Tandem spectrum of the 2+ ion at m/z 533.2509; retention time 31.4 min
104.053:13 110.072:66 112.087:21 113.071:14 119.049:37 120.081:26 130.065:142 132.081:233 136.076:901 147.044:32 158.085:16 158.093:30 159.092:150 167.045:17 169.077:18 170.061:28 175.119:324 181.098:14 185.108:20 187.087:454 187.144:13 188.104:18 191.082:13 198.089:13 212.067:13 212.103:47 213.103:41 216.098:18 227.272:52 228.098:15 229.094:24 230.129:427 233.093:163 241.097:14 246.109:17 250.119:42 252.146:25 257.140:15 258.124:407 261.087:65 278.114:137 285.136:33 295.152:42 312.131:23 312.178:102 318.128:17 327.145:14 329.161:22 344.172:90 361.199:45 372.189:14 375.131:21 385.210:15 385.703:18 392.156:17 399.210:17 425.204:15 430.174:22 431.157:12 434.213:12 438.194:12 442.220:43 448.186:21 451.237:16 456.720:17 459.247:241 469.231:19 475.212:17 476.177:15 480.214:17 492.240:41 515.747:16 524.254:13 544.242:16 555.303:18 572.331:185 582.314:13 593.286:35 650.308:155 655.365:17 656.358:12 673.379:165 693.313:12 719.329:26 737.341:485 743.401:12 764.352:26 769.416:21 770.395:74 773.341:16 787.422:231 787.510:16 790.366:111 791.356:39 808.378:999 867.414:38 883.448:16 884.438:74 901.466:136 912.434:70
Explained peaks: 175.119 -> y1, 361.199 -> y2, 492.240 -> y3, 593.286 -> y4, 650.308 -> y5, 737.341 -> y6, 808.378 -> y7, 258.124 -> b2, 329.161 -> b3, 158.093 -> y1-NH3, 344.172 -> y2-NH3, 475.212 -> y3-NH3, 719.329 -> y6-H2O, 790.366 -> y7-H2O, 791.356 -> y7-NH3, 230.129 -> a2, 198.089 -> internal-ASG-H2O, 216.098 -> internal-ASG, 228.098 -> internal-SGT-H2O, 246.109 -> internal-SGT, 318.128 -> internal-MW, 104.053 -> imm M, 112.087 -> imm R-NH3, 159.092 -> imm W
Best hit: AWASGTMWR
Chance of being right: 99%
Could also be: none found
PTMs: none
Elemental formula: C48H68N14O12S
Theoretical neutral mass: 1064.4862 Da
Precursor error: +1.0 ppm
Bond coverage: 7 of 8
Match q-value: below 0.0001
Precursor neutral mass: 1064.487 Da
Order not fixed by the main ion series: A1-W2

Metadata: The enzyme used for digestion was trypsin. Fragmentation = HCD.